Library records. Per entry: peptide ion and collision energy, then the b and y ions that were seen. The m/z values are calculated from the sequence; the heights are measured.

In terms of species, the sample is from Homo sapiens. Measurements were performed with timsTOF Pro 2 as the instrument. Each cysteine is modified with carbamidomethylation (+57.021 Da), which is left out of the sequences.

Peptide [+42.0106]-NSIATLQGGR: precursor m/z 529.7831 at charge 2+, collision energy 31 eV
(244.093,92) b2 / (529.262,88) b5 / (530.305,89) y5 / (631.352,93) y6
(702.389,100) y7 / (815.473,66) y8

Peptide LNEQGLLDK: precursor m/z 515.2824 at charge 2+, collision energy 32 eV
(262.140,68) y2 / (375.224,18) y3 / (485.235,26) b4 / (545.329,37) y5
(655.341,40) b6 / (673.388,25) y6 / (802.430,45) y7 / (916.473,100) y8

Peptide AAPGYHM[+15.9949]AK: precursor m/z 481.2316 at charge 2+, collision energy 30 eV
(365.185,100) y3 / (502.244,99) y4 / (665.308,81) y5 / (722.329,69) y6
(819.382,73) y7 / (890.419,53) y8

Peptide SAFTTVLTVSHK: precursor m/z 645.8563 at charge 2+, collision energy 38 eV
(284.172,49) y2 / (371.204,52) y3 / (407.193,30) b4 / (470.272,63) y4
(571.320,49) y5 / (607.309,50) b6 / (684.404,81) y6 / (720.393,27) b7
(783.472,81) y7 / (821.440,33) b8 / (884.520,100) y8 / (985.568,60) y9
(1132.636,44) y10

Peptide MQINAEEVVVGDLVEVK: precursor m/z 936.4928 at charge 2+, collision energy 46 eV
(246.181,42) y2 / (260.106,96) b2 / (373.190,40) b3 / (375.224,52) y3
(474.292,89) y4 / (487.233,30) b4 / (558.270,47) b5 / (587.376,100) y5
(687.313,32) b6 / (702.403,35) y6 / (759.425,15) y7 / (816.356,42) b7
(858.493,67) y8 / (915.424,25) b8 / (957.562,38) y9 / (1014.492,31) b9
(1056.630,22) y10 / (1113.561,38) b10 / (1185.672,14) y11 / (1314.715,23) y12
(1385.752,17) y13 / (1497.762,40) b14 / (1499.795,15) y14 / (1612.879,36) y15

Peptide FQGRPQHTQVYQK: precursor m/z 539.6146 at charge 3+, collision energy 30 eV
(438.235,24) y3 / (476.741,38) b8^2 / (489.257,17) b4 / (537.303,26) y4
(540.770,100) b9^2 / (564.793,32) y9^2 / (590.305,26) b10^2 / (665.362,20) y5
(671.355,49) y11^2 / (671.836,46) b11^2 / (714.368,21) b6 / (735.384,45) y12^2
(735.865,34) b12^2 / (766.409,27) y6 / (851.427,50) b7 / (903.468,19) y7
(952.475,19) b8

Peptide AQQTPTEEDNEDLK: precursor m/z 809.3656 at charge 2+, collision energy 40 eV
(429.209,40) b4 / (504.266,44) y4 / (618.309,47) y5 / (733.336,100) y6
(756.352,93) b7 / (862.379,77) y7 / (991.421,76) y8 / (1000.422,73) b9
(1092.469,57) y9 / (1189.522,86) y10 / (1290.570,99) y11 / (1418.628,94) y12

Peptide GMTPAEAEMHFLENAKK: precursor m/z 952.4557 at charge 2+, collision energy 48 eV
(460.288,56) y4 / (587.249,74) b6 / (589.330,64) y5 / (658.286,22) b7
(702.414,75) y6 / (787.329,64) b8 / (849.483,82) y7 / (986.542,72) y8
(1117.582,60) y9 / (1246.625,100) y10 / (1315.581,43) b12 / (1446.705,34) y12
(1614.794,10) y14

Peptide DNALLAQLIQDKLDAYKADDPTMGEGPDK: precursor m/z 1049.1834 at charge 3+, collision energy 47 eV
(414.198,60) b4 / (416.214,59) y4 / (726.378,66) b7 / (931.419,62) y9
(993.039,84) b18^2 / (1046.446,74) y10 / (1108.066,100) b20^2 / (1210.586,66) y22^2
(1366.676,62) y25^2